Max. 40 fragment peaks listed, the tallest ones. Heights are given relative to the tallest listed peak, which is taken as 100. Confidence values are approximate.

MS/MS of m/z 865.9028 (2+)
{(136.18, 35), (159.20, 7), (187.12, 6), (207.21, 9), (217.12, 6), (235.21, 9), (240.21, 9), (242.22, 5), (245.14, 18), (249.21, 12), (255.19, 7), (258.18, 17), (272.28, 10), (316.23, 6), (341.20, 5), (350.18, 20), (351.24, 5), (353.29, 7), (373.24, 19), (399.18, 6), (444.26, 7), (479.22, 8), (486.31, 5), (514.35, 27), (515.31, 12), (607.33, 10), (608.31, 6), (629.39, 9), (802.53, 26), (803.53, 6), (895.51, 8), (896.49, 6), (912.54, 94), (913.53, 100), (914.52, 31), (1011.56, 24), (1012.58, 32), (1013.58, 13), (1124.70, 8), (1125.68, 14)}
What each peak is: a2+ 207.21, b2-H2O+ 217.12, b2+ 235.21, y2-NH3+ 255.19, y2+ 272.28, b3+ 350.18, b3+ isotope 351.24, y7-H2O++ 399.18, b4+ 479.22, y4+ 514.35, y4+ isotope 515.31, b5+ 607.33, y5+ 629.39, b7-NH3+ 802.53, b7-NH3+ isotope 803.53, y8-NH3+ 895.51, y8+ 912.54, y9+ 1011.56, y10+ 1124.70
Peptide matches:
  YADEQIVPGEDNQPR | 99%
Modifications: none
Calculated monoisotopic mass: 1729.7907 Da
Error: +0.2 ppm
Bonds covered: 9 of 14
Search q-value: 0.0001
From protein: Solute carrier family 35 member F6 (LOC412320, A0A7M7GXP3)
Precursor neutral mass: 1729.791 Da

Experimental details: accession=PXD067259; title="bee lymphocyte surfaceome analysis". Sample from Apis mellifera. Recorded for this sample: material: hemocytes; extract: cell-surface tryptic shaving peptides. The proteins had been digested by trypsin. Fragmentation by HCD; spectra measured on Orbitrap Exploris 240. Fragments were measured at unit resolution, so match them within 0.5 m/z.